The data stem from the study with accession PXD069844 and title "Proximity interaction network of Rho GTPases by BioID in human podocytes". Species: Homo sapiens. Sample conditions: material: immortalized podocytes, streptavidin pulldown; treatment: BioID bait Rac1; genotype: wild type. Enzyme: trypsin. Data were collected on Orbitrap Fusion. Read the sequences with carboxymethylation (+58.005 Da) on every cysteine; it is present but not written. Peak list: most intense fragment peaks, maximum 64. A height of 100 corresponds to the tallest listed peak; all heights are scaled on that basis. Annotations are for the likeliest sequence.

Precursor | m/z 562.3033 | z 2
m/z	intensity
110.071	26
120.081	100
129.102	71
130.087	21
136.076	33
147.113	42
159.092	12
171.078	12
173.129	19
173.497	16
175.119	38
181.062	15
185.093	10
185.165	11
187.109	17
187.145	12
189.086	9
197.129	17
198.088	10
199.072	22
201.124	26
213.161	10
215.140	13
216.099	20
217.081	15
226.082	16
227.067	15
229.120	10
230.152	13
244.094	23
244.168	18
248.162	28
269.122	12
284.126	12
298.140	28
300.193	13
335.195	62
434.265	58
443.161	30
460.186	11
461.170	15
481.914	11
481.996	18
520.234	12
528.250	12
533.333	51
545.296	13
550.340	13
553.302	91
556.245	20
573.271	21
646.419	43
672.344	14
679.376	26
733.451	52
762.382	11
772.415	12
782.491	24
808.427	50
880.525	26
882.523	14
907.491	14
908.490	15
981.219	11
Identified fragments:
| m/z | ion |
|---|---|
| 147.113 | y1 |
| 248.162 | y2 |
| 335.195 | y3 |
| 434.265 | y4 |
| 533.333 | y5 |
| 646.419 | y6 |
| 733.451 | y7 |
| 880.525 | y8 |
| 244.094 | b2 |
| 129.102 | y1-H2O |
| 130.087 | y1-NH3 |
| 230.152 | y2-H2O |
| 226.082 | b2-H2O |
| 227.067 | b2-NH3 |
| 460.186 | b4-H2O |
| 461.170 | b4-NH3 |
| 573.271 | b5-H2O |
| 672.344 | b6-H2O |
| 216.099 | a2 |
| 553.302 | parent-H2O²⁺ |
| 173.129 | int. SL-CO |
| 185.165 | int. LV-CO |
| 187.109 | int. VS |
| 201.124 | int. SL |
| 213.161 | int. LV |
| 300.193 | int. SLV |
| 120.081 | Imm-F |
Match: QDFSLVVSTK
Est. probability: 99%
Modifications: none
Formula: C50H82N12O17
Theoretical neutral mass: 1122.5921 Da
Error: -0.0 ppm
Taxon: Homo sapiens
Measured neutral mass: 1122.592 Da
Stretches of unproven order: Q1-D2